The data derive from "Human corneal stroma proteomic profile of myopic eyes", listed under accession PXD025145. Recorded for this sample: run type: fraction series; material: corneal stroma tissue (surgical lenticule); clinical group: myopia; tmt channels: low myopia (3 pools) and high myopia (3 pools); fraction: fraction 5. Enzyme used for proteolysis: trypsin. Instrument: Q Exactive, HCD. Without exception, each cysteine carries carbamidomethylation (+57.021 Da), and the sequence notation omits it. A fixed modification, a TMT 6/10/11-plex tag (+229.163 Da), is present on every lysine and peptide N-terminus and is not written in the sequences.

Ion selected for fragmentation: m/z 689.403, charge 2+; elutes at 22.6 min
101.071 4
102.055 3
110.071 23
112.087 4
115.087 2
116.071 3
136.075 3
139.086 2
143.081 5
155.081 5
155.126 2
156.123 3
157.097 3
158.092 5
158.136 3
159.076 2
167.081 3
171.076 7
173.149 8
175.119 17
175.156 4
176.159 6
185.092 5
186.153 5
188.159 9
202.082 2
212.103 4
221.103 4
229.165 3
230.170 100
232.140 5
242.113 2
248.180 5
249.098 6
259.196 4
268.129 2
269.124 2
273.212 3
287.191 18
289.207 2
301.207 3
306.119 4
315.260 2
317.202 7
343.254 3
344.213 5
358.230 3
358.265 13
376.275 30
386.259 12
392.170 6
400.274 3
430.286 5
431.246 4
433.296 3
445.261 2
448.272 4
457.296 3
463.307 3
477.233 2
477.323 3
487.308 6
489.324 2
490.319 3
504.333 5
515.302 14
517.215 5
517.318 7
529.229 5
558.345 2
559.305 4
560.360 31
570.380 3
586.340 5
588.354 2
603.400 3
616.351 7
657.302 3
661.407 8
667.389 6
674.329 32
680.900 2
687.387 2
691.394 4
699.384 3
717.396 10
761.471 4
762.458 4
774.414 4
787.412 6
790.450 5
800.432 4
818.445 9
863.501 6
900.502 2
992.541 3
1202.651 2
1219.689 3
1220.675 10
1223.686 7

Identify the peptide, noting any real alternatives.
1. GVETTTPSK: confident, 99%

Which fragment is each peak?
102.055 [immonium E], 230.170 [cleaved tag], 259.196 [a1+], 287.191 [b1+], 358.265 [a2+], 376.275 [y1+], 386.259 [b2+], 463.307 [y2+], 487.308 [a3+], 515.302 [b3+], 560.360 [y3+], 588.354 [a4+], 616.351 [b4+], 661.407 [y4+], 699.384 [b5-H2O+], 717.396 [b5+], 762.458 [y5+], 790.450 [a6+], 800.432 [b6-H2O+], 818.445 [b6+], 863.501 [y6+], 992.541 [y7+]

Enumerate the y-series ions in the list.
y1, y2, y3, y4, y5, y6 and y7.